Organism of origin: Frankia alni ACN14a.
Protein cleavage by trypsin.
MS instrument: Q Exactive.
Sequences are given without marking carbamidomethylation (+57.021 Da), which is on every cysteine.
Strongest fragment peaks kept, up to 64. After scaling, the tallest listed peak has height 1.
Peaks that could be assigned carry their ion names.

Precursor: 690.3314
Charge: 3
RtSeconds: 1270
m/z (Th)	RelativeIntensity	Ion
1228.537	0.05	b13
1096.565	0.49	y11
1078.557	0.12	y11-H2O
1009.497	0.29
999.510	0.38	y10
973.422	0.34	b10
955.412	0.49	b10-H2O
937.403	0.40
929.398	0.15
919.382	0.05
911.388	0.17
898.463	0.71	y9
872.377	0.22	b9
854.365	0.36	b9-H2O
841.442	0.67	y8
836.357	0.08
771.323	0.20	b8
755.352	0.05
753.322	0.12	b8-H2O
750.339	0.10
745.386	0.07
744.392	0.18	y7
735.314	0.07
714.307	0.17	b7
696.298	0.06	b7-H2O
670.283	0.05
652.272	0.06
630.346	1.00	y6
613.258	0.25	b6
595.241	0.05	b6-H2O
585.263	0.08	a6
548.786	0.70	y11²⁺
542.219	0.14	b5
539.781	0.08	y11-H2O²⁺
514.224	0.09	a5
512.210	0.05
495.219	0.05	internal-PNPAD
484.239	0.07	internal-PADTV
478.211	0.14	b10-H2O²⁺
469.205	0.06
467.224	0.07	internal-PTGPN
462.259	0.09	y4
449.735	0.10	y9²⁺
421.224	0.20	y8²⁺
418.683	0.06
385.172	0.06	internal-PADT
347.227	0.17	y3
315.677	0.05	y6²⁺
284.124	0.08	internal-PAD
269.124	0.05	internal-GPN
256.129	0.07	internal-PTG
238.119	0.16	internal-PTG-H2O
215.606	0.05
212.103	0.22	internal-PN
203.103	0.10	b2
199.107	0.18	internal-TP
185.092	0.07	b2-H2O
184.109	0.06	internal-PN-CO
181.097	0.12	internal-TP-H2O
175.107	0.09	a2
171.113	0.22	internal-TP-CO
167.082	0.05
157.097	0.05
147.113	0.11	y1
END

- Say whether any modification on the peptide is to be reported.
  No, none.

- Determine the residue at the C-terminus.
  Lysine, K.

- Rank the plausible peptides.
  TTSDHATGTTPTGPNPADTVK, almost certain, 99%

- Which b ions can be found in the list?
  b2, b5, b6, b7, b8, b9, b10 and b13.

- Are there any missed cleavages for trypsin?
  Missed sites: 0.